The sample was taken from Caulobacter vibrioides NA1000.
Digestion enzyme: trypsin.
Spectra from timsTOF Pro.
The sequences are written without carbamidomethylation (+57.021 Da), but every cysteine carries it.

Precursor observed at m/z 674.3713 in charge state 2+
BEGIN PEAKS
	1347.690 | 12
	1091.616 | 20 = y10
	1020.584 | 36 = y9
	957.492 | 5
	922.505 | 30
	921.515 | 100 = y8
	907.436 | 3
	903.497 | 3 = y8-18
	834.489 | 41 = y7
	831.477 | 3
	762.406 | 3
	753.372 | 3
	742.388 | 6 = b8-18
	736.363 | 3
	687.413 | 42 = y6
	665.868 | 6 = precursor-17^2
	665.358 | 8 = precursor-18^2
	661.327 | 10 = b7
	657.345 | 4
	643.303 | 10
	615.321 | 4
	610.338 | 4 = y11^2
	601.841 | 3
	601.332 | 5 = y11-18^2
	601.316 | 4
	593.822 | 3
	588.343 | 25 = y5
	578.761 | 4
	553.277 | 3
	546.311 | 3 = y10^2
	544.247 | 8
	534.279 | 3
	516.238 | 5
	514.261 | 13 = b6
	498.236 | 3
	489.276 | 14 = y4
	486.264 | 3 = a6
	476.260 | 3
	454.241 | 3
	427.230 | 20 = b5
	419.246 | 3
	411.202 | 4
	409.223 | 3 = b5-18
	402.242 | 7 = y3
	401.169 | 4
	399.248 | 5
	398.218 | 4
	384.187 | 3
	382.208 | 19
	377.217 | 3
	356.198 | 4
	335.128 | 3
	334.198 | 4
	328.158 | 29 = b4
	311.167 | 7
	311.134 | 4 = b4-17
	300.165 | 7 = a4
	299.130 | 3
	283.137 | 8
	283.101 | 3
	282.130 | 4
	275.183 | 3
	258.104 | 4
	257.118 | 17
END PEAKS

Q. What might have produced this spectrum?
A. AGQAVSFVVSQVR
Match confidence: 99%

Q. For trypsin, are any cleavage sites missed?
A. No missed sites.

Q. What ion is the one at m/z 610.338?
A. The peak at m/z 610.338 is the ion y11^2, which here means the last 11 residues (QAVSFVVSQVR), charge 2+.